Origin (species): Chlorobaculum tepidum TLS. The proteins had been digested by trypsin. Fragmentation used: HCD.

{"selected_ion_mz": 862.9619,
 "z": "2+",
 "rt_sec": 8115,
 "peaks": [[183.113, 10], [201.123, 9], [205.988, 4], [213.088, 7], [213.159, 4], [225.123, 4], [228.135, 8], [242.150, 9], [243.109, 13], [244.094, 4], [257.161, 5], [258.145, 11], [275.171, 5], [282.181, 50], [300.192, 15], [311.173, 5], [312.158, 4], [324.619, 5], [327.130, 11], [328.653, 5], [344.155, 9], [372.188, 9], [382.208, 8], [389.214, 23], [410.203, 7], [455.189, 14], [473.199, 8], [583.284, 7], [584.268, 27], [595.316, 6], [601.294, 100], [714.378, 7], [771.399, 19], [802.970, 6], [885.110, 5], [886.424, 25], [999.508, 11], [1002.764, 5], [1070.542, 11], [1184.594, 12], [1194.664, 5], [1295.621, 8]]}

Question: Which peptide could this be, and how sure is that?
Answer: LSVLQNALDGLPDNQK
P(correct): 0.99
Runners-up: n/a

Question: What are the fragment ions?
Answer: y2 at 275.171 | y3 at 389.214 | y5 at 601.294 | y6 at 714.378 | y7 at 771.399 | y8 at 886.424 | y9 at 999.508 | y10 at 1070.542 | y11 at 1184.594 | b2 at 201.123 | b3 at 300.192 | y2-H2O at 257.161 | y2-NH3 at 258.145 | y3-NH3 at 372.188 | y5-H2O at 583.284 | y5-NH3 at 584.268 | y12-NH3 at 1295.621 | b2-H2O at 183.113 | b3-H2O at 282.181 | internal PD at 213.088 | internal VL at 213.159 | internal LQ at 242.150 | internal QN at 243.109 | internal PDN at 327.130 | internal PDNQ at 455.189